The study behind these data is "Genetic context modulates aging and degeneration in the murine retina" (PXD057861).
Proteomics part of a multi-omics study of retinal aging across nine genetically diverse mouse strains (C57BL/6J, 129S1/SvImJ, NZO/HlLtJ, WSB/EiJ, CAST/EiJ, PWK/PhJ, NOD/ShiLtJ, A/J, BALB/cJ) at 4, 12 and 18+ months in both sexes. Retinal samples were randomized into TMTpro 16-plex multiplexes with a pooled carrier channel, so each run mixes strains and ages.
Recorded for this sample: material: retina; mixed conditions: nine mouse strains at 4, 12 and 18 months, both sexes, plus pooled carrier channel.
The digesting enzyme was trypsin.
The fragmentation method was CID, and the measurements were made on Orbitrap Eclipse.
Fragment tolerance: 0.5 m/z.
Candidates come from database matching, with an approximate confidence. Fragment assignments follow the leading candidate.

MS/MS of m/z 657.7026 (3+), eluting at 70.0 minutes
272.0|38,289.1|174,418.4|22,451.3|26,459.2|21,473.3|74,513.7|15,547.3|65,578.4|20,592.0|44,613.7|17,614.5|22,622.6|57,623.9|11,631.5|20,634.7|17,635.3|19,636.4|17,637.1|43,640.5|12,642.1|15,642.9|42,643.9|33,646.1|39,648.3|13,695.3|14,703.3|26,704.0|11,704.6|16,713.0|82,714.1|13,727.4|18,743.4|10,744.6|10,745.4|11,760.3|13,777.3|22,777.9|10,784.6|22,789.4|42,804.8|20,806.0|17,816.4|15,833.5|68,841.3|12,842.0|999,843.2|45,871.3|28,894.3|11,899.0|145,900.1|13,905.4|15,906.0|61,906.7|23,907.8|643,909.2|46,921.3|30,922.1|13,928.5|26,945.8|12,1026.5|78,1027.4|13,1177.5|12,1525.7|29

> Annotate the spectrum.
mz,ion
289.1,y2 +NR
646.1,y5 +QND
703.3,y6 +G
816.4,y7 +L
1026.5,y9 +PI
592.0,y10^2 +R
713.0,y12^2 +IE
777.3,y13^2 +E
418.4,b1 +[TMTpro]-L
547.3,b2 +E
789.4,b4 +IE
473.3,b5^2 +R
784.6,b11^2
842.0,b12^2 +D
899.0,b13^2 +N
272.0,y2-17
928.5,b5-17
1027.4,y9 13C

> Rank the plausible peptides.
[TMTpro]-LEIERPILGQNDNR (very high)